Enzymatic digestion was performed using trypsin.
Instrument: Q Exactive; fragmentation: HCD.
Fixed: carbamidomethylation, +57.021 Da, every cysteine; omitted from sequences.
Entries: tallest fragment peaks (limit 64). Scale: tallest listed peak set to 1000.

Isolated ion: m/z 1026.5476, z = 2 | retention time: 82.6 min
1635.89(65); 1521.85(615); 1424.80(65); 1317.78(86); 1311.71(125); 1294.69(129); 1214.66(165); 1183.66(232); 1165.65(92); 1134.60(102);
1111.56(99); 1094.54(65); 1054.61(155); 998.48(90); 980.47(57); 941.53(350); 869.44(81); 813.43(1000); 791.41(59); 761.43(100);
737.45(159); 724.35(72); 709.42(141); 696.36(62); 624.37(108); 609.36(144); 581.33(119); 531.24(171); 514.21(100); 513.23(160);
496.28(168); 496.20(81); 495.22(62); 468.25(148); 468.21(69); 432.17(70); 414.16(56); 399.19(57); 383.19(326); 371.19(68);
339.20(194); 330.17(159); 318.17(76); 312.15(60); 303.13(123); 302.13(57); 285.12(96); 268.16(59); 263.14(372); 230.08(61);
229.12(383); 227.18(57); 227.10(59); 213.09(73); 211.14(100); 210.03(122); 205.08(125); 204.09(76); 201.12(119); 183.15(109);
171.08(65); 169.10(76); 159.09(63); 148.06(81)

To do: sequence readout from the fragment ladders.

Neutral precursor mass: 2051.081 Da, from m/z 1026.5476 at charge 2+.

y ions read from the C-terminal end; the starting point is water plus a proton (19.018):
y1 148.06: +129.04 = E
y2 205.08: +57.02 = G
y3 318.17: +113.09 = L/I
y ion 813.43: +495.26 = an unresolved gap
y ion 941.53: +128.10 = K
y ion 1054.61: +113.08 = L/I
y ion 1183.66: +129.05 = E
y ion 1311.71: +128.05 = Q
y ion 1424.80: +113.09 = L/I
y ion 1521.85: +97.05 = P
y ion 1635.89: +114.04 = N
Delta (MH+ - last y): 416.20 = an unresolved gap

The b ladder begins at 1.007 (a proton) and is read from the N-terminus:
b2 229.12: +228.11 = a mass that would fit D + L/I, or E + V, or M + P
b3 330.17: +101.05 = T
b5 531.24: +201.07 = a mass that would fit N + S
b ion 869.44: +338.20 = an unresolved gap
b ion 998.48: +129.04 = E
b ion 1111.56: +113.08 = L/I

From b 330.17, y 1635.89 and the neutral mass: 87.04 = S

Partial sequence: <228.11>TSNPLQELK<495.26>LGE. Leu and Ile weigh the same, so both are written L.

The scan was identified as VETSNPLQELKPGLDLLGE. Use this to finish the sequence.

VE accounts for the 228.11 gap (calc. 228.111).
PGLDL accounts for the 495.26 gap (calc. 495.269).
Calculated mass 2051.079 Da; observed 2051.081 Da.

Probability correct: 0.99
Peak annotations:
ion	m/z
y1+	148.06
int. PL-CO	183.15
a2+	201.12
y2+	205.08
int. PL	211.14
int. LL	227.18
b2+	229.12
int. PGL	268.16
int. TSN-H2O	285.12
int. TSN	303.13
b3-H2O+	312.15
y3+	318.17
b3+	330.17
int. PLQ	339.20
int. LQE	371.19
int. PGLD	383.19
b4-H2O+	399.19
int. ETSN	432.17
int. PLQE	468.25
int. PGLDL	496.28
b5-H2O+	513.23
b5-NH3+	514.21
b5+	531.24
int. PLQEL	581.33
int. PGLDLL	609.36
int. PLQELK	709.42
b7-NH3+	724.35
y14++	761.43
y8+	813.43
b8+	869.44
y9+	941.53
b9-H2O+	980.47
b9+	998.48
y10+	1054.61
b10-NH3+	1094.54
b10+	1111.56
y11-H2O+	1165.65
y11+	1183.66
y12-NH3+	1294.69
y12+	1311.71
y13+	1424.80
y14+	1521.85
y15+	1635.89